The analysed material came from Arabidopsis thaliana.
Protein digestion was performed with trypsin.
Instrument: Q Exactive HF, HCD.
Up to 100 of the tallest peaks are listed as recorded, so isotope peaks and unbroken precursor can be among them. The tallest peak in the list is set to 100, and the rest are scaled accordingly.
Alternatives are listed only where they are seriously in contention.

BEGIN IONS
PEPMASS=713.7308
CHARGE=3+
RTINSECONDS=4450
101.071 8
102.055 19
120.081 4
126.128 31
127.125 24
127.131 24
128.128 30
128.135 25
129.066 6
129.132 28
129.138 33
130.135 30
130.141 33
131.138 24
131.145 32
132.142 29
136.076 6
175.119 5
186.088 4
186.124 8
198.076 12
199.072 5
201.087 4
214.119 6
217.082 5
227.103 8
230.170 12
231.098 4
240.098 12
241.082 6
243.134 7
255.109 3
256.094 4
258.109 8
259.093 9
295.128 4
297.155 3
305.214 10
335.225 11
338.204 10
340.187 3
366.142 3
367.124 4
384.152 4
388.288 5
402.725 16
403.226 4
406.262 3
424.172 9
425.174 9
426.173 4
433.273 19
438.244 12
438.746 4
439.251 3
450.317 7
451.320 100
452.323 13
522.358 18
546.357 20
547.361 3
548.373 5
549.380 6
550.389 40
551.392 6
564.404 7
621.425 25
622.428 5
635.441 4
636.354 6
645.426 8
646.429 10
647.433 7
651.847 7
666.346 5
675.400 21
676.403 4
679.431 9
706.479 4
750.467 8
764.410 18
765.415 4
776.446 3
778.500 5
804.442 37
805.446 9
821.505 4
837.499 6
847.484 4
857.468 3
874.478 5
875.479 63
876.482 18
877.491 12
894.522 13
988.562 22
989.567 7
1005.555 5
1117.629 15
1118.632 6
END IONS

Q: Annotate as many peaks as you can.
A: 451.32 y1, 550.39 y2, 621.43 y3, 750.47 y4, 837.50 y5, 894.52 y6, 433.27 b1, 546.36 b2, 675.40 b3, 804.44 b4, 875.48 b5, 988.56 b6, 1005.56 y7-NH3, 857.47 b5-H2O, 776.45 a4, 847.48 a5, 186.09 internal QG, 199.07 internal SE-H2O, 201.09 internal EA, 217.08 internal SE, 231.10 internal EE-CO, 240.10 internal EQ-H2O, 241.08 internal EE-H2O, 243.13 internal IE, 258.11 internal EQ, 259.09 internal EE, 101.07 imm. Q, 102.06 imm. E, 305.21 tag ion, 126.13 reporter ion, 127.13 reporter ion, 127.13 reporter ion, 128.13 reporter ion, 128.14 reporter ion, 129.13 reporter ion, 129.14 reporter ion, 130.14 reporter ion, 130.14 reporter ion, 131.14 reporter ion, 131.15 reporter ion, 132.14 reporter ion, 452.32 y1 iso1, 547.36 b2 iso1, 551.39 y2 iso1, 622.43 y3 iso1, 676.40 b3 iso1, 805.45 b4 iso1, 876.48 b5 iso1, 877.49 b5 iso2, 989.57 b6 iso1

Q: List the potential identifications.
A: (tmtpro)-QIEEALEQGSEAVK(tmtpro) 0.99

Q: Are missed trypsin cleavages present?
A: There are none.